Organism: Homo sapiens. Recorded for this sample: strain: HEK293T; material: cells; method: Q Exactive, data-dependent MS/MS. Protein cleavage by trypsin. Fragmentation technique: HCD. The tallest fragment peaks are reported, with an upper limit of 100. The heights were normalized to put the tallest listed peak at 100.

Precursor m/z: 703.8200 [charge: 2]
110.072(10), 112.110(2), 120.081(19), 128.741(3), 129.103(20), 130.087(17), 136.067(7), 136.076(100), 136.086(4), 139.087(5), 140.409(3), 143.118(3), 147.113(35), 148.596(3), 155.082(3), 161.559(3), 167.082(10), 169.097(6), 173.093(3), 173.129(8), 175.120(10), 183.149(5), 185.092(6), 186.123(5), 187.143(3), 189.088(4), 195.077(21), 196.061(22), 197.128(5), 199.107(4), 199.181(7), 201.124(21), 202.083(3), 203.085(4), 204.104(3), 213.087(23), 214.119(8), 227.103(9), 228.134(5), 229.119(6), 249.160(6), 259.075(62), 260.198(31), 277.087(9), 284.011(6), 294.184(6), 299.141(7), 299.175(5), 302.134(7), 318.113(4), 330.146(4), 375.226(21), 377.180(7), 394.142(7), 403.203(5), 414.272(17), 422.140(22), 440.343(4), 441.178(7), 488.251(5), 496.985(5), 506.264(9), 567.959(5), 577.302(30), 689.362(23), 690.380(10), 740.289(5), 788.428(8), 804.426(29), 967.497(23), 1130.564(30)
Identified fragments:
136.076  imm(Y)
259.075  b2-H2O
147.113  y1
260.198  y2
1130.564  y9
577.302  y5
804.426  y7
213.087  b2-CH4SO
967.497  y8
422.140  b3-H2O
201.124  DL-CO internal
375.226  y3
129.103  y1-H2O
130.087  y1-NH3
690.380  y6
277.087  b2
506.264  y4
441.178  YYN internal
229.119  DL internal
228.134  NI internal
488.251  y4-H2O
299.175  NIA internal
203.085  AM internal
318.113  AMD internal
Match: EM(ox)YYNIAMDLK 99%
Calculated mass: 1405.6258 Da; Error: -0.2 ppm; Intensity explained: 61%; Bond coverage: 9 of 10; Source protein: Nucleolar protein 8 (NOL8, Q76FK4); Protein positions: 988-998; Protein's organism: Homo sapiens; Observed mass: 1405.625 Da; Order not fixed by the main ion series: E1-M2